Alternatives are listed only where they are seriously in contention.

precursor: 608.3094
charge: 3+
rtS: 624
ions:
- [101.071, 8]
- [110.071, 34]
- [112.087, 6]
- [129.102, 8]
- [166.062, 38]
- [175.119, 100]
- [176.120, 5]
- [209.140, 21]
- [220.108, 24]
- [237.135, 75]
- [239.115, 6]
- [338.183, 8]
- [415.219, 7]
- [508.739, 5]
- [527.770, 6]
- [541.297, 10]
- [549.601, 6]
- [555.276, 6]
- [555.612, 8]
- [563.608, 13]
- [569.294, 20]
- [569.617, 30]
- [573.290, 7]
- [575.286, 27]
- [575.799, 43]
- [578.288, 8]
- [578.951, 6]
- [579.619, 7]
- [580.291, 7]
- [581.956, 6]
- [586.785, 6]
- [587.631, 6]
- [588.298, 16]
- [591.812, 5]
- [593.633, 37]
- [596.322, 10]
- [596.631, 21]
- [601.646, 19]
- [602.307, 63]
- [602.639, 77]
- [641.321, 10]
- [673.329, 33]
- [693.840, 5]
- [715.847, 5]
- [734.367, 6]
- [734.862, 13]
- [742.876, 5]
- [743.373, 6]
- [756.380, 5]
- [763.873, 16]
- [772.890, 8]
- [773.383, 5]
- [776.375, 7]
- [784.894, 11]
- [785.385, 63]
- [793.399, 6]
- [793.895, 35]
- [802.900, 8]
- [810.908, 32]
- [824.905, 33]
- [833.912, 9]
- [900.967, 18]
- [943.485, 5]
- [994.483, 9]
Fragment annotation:
101.071 imm(Q)
110.071 imm(H)
112.087 imm(R-NH3)
175.119 y1
176.120 y1 isotope
209.140 a2
237.135 b2
239.115 int. HT
338.183 b3
415.219 b7 2+
527.770 b9 2+
575.286 y14 3+
575.799 y9 2+
602.307 parent-H2O 3+
602.639 parent-NH3 3+
641.321 y5
673.329 b6
693.840 y11 2+
734.367 y12-H2O 2+
734.862 y12-NH3 2+
743.373 y12 2+
756.380 b13 2+
784.894 y13-H2O 2+
785.385 y13-NH3 2+
793.895 y13 2+
824.905 b14 2+
994.483 y8
Suggested sequence: VHTVVDRPQQPMTHR with a sodium ion in place of a proton (+21.982 Da) (unlocalised)
How sure: probable, 90%
Measured neutral mass: 1821.906 Da

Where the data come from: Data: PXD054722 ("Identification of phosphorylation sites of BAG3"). Sampled organism(s): Homo sapiens. The study asks which BAG3 residues are phosphorylated by CaMKII, a kinase activated during proteasome inhibition. FLAG-tagged BAG3 was co-expressed in HEK293 cells with an empty Myc vector or with CaMKIIβ or CaMKIIδ (D-S) Myc constructs. BAG3 was then immunopurified and its phosphosites were mapped by LC-MS/MS. Sample details: strain: HEK293; material: cells; genotype: BAG3-FLAG + empty Myc vector; extract: anti-FLAG immunoprecipitate, BAG3 gel band, trypsin digest. Protease: trypsin. Fragmentation was carried out by HCD, with Q Exactive as the instrument.